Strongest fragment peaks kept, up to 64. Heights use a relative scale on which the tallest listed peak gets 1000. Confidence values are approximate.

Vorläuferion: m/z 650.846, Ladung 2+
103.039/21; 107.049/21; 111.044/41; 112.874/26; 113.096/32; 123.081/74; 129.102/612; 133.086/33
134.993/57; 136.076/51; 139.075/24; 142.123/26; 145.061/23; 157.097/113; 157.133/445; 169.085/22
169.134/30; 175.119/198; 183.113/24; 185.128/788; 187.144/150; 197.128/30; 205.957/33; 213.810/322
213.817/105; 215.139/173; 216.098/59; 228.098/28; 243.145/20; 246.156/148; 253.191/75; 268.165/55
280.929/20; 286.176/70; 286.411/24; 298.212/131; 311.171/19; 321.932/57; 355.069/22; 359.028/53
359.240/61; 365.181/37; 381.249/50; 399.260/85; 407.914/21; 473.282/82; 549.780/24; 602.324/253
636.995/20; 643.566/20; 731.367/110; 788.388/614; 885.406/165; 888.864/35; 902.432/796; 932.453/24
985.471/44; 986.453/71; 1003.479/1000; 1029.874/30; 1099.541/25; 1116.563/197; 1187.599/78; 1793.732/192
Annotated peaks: y(9) 1003.479, y(8) 902.432, b(2) 185.128, y(7) 788.388, a(2) 157.133, y(5) 602.324, y(1) 175.119, y(10) 1116.563, internal LT 215.139, y(8)-NH3 885.406, internal LT-CO 187.144, y(2) 246.156, b(3) 298.212, y(6) 731.367, b(4) 399.260, y(4) 473.282, y(11) 1187.599, y(9)-NH3 986.453, internal ALT 286.176, y(3) 359.240, internal TN 216.098, internal ALT-H2O 268.165, b(4)-H2O 381.249, y(9)-H2O 985.471, internal LT-H2O 197.128, y(10)-NH3 1099.541, y(10)-H2O²⁺ 549.780
Proposed peptide: LALTNGEENLAR [confident, 99%]
PTMs: none
Calculated mass: 1299.6783 Da
Bond coverage: 11 of 11
From protein: Membrane-associated protein Vipp1 (vipp1, Q55707)
Location: 77-88
Protein's organism: Synechocystis sp.

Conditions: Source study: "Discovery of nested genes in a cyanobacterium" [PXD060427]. Sample: Synechocystis sp. PCC 6803. The study combined ribosome profiling and deep proteomics to identify nested genes in the cyanobacterium Synechocystis sp. PCC 6803. FLAG-tagged proteins, including nested-gene products and their host-gene products, with sfGFP-FLAG as control, were expressed from a rhamnose-inducible plasmid and subjected to anti-FLAG co-immunoprecipitation in triplicate. Conditions of this sample: strain: PCC 6803 wild type; material: cells; genotype: wild type carrying rhamnose-inducible FLAG-tagged protein plasmid; medium: CD medium, high-density cultivation; time: 24 h after rhamnose induction; extract: anti-FLAG co-immunoprecipitation eluate. Proteins were proteolysed with trypsin. These spectra were measured on Q Exactive HF. Fragments with a clear isotope pattern were recalculated as singly charged ions.